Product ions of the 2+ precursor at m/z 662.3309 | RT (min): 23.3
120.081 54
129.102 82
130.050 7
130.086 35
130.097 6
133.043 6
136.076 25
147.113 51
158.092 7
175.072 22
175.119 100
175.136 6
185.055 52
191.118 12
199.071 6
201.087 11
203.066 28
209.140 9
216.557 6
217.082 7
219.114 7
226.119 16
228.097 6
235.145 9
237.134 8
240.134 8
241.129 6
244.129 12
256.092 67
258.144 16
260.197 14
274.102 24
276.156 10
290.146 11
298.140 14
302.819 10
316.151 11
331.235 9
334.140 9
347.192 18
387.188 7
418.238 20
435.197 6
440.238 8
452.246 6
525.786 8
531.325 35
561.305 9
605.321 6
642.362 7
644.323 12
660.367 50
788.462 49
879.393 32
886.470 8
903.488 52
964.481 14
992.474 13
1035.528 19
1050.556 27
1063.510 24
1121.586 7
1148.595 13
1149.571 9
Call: DSAFDKEIKDR (0.99)
Modified residues: none
Chemical formula: C56H90N16O21
Monoisotopic mass: 1322.6466 Da
Mass error: +0.5 ppm
Cleavages seen: 9 of 10
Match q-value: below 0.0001
Peak labels:
y(1)	175.119
y(2)	290.146
y(3)	418.238
y(4)	531.325
y(5)	660.367
y(6)	788.462
y(7)	903.488
y(7)²⁺	452.246
y(8)	1050.556
y(8)²⁺	525.786
y(9)	1121.586
y(9)²⁺	561.305
b(2)	203.066
b(3)	274.102
y(1)-NH3	158.092
y(5)-H2O	642.362
y(7)-NH3	886.470
b(2)-H2O	185.055
b(3)-H2O	256.092
a(2)	175.072
int. AF-CO	191.118
int. AF	219.114
int. KE-H2O	240.134
int. DK	244.129
int. KE	258.144
int. AFD	334.140
imm. F	120.081
Probably mixed in: YRETSQGGLAIK/2 at m/z 661.86, with y(1) 147.113, y(2) 260.197, y(3) 331.235, b(8) 879.393, b(9) 992.474, b(10) 1063.510

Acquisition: The study covers Candida albicans and Proteus mirabilis HI4320. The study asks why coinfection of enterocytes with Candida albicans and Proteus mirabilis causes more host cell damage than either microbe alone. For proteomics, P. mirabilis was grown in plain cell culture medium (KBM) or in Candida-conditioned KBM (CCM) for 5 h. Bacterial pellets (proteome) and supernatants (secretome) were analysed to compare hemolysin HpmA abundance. Recorded for this sample: strain: HI4320; medium: KBM cell culture medium; treatment: none (unconditioned medium); time: 5 h. Digestion protease: trypsin. Instrument used: Q Exactive HF.